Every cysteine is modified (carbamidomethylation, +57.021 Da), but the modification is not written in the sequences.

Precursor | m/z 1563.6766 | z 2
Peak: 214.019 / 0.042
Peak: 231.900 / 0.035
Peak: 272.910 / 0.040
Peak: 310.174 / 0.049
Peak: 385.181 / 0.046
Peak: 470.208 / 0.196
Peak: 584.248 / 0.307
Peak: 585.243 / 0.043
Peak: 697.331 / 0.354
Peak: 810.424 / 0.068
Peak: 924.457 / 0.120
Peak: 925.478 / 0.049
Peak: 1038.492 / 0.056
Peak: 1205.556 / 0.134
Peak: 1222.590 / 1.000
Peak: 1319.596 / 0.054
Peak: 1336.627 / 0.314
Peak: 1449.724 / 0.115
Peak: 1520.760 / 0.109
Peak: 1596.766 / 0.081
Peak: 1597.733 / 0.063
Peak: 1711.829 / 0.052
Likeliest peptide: no confident match
Measured neutral mass: 3125.339 Da

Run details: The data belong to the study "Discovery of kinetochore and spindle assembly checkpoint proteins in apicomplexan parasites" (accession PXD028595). Sample source (organism): Plasmodium berghei anka. The sample: strain: ANKA; extract: immunoprecipitation (on-bead digest). The mass spectrometer used for acquisition was Q Exactive HF.